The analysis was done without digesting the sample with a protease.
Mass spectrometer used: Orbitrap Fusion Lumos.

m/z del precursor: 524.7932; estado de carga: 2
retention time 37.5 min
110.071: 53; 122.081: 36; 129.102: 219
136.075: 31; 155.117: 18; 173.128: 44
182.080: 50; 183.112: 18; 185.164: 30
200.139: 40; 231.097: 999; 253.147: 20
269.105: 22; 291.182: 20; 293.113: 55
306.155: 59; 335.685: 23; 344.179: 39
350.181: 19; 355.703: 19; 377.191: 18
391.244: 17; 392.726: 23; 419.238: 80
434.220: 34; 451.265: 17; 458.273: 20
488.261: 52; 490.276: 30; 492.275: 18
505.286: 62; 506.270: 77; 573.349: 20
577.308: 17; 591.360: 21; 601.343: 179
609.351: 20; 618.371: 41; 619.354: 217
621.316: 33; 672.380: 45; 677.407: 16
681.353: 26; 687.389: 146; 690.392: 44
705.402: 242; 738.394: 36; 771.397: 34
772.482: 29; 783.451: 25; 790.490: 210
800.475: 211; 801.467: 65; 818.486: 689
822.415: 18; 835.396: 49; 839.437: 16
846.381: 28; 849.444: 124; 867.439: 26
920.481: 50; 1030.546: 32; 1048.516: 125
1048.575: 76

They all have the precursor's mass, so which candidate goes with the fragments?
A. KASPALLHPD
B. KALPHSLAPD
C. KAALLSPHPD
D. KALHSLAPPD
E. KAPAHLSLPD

E, peptide KAPAHLSLPD. A count of matched b and y ions gives 6 for A, 6 for B, 6 for C, 6 for D and 12 for E.

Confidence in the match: 0.99
Fragment matches: 231.097 is y2, 344.179 is y3, 681.353 is y6, 849.444 is y8, 920.481 is y9, 200.139 is b2, 505.286 is b5, 253.147 is b5^2+, 618.371 is b6, 705.402 is b7, 818.486 is b8, 458.273 is b9^2+, 183.112 is b2-NH3, 488.261 is b5-NH3, 601.343 is b6-NH3, 687.389 is b7-H2O, 800.475 is b8-H2O, 677.407 is a7, 790.490 is a8, 1048.575 is p, 306.155 is internal PAH, 377.191 is internal APAH, 419.238 is internal PAHL, 451.265 is internal HLSL, 506.270 is internal PAHLS, 619.354 is internal PAHLSL, 110.071 is imm H